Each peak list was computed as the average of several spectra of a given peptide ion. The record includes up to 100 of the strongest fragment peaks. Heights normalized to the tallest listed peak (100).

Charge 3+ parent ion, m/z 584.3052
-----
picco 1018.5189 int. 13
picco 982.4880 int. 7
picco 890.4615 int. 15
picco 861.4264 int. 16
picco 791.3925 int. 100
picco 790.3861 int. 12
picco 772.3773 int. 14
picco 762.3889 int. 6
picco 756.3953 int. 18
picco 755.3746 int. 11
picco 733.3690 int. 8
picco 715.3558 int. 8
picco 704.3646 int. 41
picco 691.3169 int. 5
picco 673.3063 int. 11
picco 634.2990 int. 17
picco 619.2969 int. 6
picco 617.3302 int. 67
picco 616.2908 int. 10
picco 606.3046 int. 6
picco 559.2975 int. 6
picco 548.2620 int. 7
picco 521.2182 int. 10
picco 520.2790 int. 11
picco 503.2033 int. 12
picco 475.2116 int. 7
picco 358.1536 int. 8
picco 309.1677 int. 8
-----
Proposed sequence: ELDYLVGAVSSPTRPF 99%
Intensity explained: 84%
Cleavages seen: 10 of 15
Order not shown by the fragments: E1-D3, T13-F16
Annotation: 309.1677 [y5^2+]; 358.1536 [b3]; 503.2033 [b4-H2O]; 520.2790 [y4]; 521.2182 [b4]; 559.2975 [y11^2+]; 606.3046 [a5]; 616.2908 [b5-H2O]; 617.3302 [y5]; 634.2990 [b5]; 704.3646 [y6]; 715.3558 [b6-H2O]; 733.3690 [b6]; 762.3889 [a7]; 772.3773 [b7-H2O]; 790.3861 [b7]; 791.3925 [y7]; 861.4264 [b8]; 890.4615 [y8]; 1018.5189 [y10]

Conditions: The sample was obtained from Zea mays. The experiment used CID for fragmentation.